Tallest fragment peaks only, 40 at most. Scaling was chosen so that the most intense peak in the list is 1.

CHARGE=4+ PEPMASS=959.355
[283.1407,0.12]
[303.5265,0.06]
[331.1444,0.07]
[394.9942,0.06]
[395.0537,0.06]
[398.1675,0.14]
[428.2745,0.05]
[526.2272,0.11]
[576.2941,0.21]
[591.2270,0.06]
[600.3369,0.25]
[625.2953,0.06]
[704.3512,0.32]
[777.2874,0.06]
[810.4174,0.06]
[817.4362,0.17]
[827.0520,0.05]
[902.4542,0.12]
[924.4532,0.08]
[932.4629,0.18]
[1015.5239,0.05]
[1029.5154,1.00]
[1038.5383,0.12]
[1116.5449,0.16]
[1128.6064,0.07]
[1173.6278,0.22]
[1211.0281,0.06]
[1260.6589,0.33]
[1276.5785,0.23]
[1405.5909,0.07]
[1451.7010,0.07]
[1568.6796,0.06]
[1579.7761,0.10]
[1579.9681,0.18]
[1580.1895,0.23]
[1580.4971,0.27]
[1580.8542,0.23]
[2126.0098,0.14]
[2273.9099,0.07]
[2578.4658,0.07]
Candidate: LC(+57.02)GMEGEEC(+57.02)MDDFNC(+57.02)C(+57.02)EEYEC(+57.02)SPDLQC(+57.02)QLR
Estimated probability: 0.90
Also possible: none
Intensity explained: 42%; Cleavages seen: 11 of 29; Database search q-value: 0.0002; Protein match: Secretory peptide (G4VEZ6); Organism: Schistosoma mansoni; Measured neutral mass: 3833.391 Da; Order not fixed by the main ion series: L1-G3, M4-E5, G6-E7, E8-E18, Y19-E20, C27-R30
Fragment assignments:
m/z 576.2941: y4
m/z 704.3512: y5
m/z 817.4362: y6
m/z 932.4629: y7
m/z 1029.5154: y8
m/z 1116.5449: y9
m/z 1276.5785: y10
m/z 1568.6796: y12
m/z 331.1444: b3
m/z 591.2270: b5
m/z 777.2874: b7

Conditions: The sample analysed here came from Schistosoma mansoni. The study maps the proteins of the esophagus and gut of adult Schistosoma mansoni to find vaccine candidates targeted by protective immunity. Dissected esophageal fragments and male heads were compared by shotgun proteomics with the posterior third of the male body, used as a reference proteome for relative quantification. Sample details: material: esophageal fragment; time: adult, 45 days after mouse infection. Proteins were subjected to digestion with trypsin.